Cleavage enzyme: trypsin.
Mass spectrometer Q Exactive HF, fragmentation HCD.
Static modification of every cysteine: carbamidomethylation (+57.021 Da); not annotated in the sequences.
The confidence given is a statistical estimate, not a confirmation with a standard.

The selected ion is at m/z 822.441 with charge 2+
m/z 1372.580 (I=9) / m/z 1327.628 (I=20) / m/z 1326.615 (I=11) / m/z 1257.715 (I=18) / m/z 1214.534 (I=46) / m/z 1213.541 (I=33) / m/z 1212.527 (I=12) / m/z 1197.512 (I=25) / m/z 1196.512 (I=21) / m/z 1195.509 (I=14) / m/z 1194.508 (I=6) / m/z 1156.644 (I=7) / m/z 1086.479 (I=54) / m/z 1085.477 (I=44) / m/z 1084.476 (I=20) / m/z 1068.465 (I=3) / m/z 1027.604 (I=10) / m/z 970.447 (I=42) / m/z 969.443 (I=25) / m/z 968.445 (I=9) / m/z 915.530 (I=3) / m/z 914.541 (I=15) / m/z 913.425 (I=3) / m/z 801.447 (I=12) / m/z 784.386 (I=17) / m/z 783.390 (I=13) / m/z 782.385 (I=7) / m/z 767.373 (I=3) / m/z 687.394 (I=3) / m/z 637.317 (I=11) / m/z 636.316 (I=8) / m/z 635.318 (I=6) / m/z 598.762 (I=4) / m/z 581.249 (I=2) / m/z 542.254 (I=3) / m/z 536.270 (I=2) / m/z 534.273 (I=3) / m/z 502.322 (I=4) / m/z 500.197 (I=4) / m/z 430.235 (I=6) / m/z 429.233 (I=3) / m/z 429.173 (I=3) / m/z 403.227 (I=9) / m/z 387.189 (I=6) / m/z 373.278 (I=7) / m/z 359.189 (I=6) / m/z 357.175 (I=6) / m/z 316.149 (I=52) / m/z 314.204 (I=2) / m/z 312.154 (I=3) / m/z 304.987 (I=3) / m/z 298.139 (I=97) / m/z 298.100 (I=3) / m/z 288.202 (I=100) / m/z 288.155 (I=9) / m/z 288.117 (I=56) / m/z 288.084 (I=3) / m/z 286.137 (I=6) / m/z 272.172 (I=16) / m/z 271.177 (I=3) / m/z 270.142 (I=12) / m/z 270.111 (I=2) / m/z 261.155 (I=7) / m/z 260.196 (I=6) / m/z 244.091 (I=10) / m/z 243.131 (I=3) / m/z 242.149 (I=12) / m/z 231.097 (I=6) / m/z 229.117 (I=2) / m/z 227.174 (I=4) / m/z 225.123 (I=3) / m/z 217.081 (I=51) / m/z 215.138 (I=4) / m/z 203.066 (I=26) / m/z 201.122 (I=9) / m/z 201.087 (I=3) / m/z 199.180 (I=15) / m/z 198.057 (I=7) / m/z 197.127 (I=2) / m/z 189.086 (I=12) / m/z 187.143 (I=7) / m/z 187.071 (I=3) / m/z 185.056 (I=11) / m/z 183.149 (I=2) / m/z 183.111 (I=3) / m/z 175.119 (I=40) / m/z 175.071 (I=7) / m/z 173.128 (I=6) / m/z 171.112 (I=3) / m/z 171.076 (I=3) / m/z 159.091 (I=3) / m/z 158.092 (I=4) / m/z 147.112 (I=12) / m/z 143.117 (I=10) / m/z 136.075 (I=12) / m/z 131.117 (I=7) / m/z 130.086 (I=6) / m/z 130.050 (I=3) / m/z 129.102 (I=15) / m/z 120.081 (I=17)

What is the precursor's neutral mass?
Result 1642.867 Da; calc: (m/z − 1.00728) × 2.

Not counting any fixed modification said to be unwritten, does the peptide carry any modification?
No, there is none to report.

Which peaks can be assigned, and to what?
y1+ +K at 147.112, y2+ +L at 260.196, y3+ +L at 373.278, y4+ +E at 502.322, y6+ +NA at 687.394, y7+ +N at 801.447, y8+ +L at 914.541, y9+ +I at 1027.604, y10+ +E at 1156.644, y11+ +T at 1257.715, b2+ +SE at 217.081, b3+ +A at 288.117, b4+ +V at 387.189, y1-H2O+ at 129.102, y1-NH3+ at 130.086, b3-H2O+ at 270.111, a2+ at 189.086, a4+ at 359.189

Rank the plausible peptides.
- SEAVTEILNNAELLK: 0.99

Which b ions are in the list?
b2, b3 and b4.

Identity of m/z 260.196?
The ion observed at m/z 260.196 is y2+. It represents the last 2 residues (LK), charge 1+.